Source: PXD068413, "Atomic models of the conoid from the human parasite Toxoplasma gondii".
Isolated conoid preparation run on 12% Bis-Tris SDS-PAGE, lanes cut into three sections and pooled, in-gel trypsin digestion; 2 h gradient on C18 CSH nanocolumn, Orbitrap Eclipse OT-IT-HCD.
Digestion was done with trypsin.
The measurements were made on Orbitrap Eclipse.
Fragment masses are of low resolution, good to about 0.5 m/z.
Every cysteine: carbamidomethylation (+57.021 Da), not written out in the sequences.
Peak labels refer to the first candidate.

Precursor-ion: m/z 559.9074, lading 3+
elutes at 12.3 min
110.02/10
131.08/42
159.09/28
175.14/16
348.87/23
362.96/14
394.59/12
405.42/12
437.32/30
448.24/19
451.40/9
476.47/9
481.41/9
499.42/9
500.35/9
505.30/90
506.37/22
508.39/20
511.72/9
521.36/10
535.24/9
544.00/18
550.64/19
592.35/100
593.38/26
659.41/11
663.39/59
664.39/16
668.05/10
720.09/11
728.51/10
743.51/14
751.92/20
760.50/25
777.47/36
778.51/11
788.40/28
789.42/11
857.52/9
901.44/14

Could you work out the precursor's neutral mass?
Neutral mass: 1676.700 Da; formula: (m/z − 1.00728) × 3.

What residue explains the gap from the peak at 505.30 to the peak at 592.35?
The step is 87.05; serine (S) has residue mass 87.03 and matches it.

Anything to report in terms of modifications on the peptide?
Yes. The peptide carries the following: oxidation on M7.

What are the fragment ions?
110.02 (immonium H); 131.08 (a2+); 159.09 (b2+); 175.14 (y1+); 448.24 (y4+); 451.40 (b8++); 481.41 (b5+); 499.42 (b9-H2O++); 505.30 (y5+); 506.37 (y5+ isotope); 508.39 (b9++); 544.00 (b10++); 592.35 (y6+); 593.38 (y6+ isotope); 663.39 (y7+); 664.39 (y7+ isotope); 668.05 (y12++); 743.51 (b15-H2O++); 760.50 (y14++); 777.47 (y8+); 778.51 (y8+ isotope); 788.40 (b7+); 789.42 (b7+ isotope); 901.44 (b8+)

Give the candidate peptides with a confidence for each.
SAGQHCM(+15.99)LNASGGSER
Confidence in the match: 99%

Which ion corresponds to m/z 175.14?
m/z 175.14 is due to y1+, that is, the last residue (R), charge 1+.

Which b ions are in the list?
b2, b5, b7, b8, b9 and b10.